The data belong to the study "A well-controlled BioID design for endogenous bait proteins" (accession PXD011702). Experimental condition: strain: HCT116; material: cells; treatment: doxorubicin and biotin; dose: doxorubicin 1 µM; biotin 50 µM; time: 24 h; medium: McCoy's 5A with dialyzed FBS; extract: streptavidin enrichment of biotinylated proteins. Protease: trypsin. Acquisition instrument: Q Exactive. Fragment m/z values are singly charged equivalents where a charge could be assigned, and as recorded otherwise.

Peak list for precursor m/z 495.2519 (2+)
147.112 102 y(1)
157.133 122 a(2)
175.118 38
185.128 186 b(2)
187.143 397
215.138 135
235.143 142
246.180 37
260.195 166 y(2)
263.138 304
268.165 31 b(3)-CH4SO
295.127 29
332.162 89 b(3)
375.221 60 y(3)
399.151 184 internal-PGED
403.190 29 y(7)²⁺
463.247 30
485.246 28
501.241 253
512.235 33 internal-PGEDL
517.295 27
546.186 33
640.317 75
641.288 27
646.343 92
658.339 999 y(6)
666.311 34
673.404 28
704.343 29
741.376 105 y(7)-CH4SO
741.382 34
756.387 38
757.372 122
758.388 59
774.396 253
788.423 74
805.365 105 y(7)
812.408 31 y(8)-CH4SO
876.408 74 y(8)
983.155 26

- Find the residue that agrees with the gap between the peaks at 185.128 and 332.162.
  The interval measures 147.034 and matches methionine (M) with oxidation, residue mass 147.035.

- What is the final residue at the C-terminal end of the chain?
  Residue: lysine (K).

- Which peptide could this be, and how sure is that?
  LAM[Oxidation]PGEDLK 99%

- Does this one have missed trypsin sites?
  None were missed.

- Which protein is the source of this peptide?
  Elongation factor Tu, mitochondrial (TUFM, P49411), residues 400 to 408.

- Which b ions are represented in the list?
  b2 and b3.

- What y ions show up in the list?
  y1, y2, y3, y6, y7 and y8.